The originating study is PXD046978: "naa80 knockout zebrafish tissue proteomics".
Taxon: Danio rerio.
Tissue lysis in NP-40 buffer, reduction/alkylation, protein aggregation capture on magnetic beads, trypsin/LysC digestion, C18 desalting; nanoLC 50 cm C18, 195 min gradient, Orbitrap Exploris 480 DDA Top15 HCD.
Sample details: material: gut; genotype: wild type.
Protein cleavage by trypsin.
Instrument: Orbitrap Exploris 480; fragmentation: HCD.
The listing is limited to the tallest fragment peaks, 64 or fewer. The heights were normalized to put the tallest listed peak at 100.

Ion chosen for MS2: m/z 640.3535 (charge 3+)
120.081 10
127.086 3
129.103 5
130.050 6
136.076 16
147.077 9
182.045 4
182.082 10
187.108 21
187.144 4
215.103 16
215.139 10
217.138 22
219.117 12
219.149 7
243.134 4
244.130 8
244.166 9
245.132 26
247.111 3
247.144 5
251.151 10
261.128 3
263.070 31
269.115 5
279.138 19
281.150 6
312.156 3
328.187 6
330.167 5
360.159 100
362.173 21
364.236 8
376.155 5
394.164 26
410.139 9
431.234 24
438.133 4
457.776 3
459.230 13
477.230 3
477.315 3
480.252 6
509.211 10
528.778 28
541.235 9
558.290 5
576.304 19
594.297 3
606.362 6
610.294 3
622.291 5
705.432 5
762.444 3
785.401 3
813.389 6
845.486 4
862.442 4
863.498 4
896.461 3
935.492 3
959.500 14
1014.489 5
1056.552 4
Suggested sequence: LHIIEVGTPPTGNQAFPK
How sure: 0.99
Theoretical neutral mass: 1918.0312 Da; Error: +3.9 ppm; Share of listed intensity explained: 18%; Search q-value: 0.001; Neutral mass: 1918.039 Da
Peak annotations: [(244.166, "y2"), (862.442, "y8"), (959.500, "y9"), (480.252, "y9²⁺"), (1056.552, "y10"), (528.778, "y10²⁺"), (251.151, "b2"), (364.236, "b3"), (477.315, "b4"), (606.362, "b5"), (705.432, "b6"), (762.444, "b7"), (863.498, "b8"), (129.103, "y1-H2O"), (845.486, "b8-H2O"), (120.081, "immonium F")]